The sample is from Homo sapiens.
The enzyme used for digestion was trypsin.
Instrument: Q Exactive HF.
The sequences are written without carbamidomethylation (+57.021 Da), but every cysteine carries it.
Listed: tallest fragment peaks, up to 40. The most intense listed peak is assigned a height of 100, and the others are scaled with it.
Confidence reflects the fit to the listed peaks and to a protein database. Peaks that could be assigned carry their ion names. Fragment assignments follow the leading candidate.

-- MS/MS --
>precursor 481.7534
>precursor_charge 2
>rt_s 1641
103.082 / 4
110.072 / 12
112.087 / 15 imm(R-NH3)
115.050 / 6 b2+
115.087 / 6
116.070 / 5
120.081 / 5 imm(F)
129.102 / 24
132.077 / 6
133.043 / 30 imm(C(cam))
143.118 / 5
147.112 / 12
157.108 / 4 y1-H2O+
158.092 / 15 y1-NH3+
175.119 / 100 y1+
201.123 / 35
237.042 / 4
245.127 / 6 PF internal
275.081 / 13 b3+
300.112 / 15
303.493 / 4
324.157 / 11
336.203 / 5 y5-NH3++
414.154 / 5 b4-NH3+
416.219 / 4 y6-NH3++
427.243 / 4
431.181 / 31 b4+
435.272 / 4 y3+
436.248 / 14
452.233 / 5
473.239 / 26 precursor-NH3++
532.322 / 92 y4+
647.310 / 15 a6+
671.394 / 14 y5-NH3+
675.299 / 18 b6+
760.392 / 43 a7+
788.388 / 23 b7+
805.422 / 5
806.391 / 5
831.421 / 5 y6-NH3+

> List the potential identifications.
GGCRPFLR
Est. probability: 99%